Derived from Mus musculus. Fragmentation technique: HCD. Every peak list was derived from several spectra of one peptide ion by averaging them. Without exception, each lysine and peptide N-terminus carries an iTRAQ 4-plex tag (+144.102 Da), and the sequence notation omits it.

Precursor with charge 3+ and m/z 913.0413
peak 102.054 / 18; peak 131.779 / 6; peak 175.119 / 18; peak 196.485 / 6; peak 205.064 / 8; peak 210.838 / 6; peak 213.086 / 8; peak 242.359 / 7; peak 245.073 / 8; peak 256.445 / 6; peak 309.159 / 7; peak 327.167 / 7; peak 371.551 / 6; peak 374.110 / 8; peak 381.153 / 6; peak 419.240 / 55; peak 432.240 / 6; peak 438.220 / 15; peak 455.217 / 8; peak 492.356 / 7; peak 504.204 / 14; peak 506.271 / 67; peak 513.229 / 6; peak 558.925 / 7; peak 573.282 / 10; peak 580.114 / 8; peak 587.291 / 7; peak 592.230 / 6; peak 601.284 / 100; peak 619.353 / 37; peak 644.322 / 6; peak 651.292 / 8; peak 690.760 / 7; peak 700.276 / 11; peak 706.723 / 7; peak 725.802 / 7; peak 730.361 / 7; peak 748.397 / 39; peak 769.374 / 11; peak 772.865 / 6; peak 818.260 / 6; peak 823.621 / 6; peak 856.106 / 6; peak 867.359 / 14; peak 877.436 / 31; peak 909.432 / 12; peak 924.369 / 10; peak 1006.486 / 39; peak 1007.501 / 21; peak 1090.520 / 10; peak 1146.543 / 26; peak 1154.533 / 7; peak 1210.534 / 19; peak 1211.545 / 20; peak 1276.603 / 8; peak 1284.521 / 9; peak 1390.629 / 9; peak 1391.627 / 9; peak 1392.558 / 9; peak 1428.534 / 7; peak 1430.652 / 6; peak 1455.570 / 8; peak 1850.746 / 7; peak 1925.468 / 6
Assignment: HSS(+79.97)YPAGTEEDEGM(+15.99)EEELSPFR 0.55; alternatively HS(+79.97)SYPAGTEEDEGM(+15.99)EEELSPFR 0.40
Same sequence; the site is what is uncertain.
From protein: Bcl2-associated agonist of cell death (Bad, Q61337)
Ions assigned, assuming the first: 175.119 y1 +R; 419.240 y3 +PF; 506.271 y4 +S; 619.353 y5 +L; 748.397 y6 +E; 877.436 y7 +E; 1006.486 y8 +E; 1210.534 y10 +GM(+15.99); 867.359 b6; 924.369 b7 +G; 1146.543 y10-CH4SO; 438.220 b3-H3PO4; 601.284 b4-H3PO4; 769.374 b6-H3PO4; 504.204 b8-H2O++; 690.760 b11-H2O++; 205.064 int(GM(+15.99)); 245.073 int(ED); 327.167 int(PAGT); 102.054 imm. E; 1007.501 y8 isotope; 1211.545 y10 isotope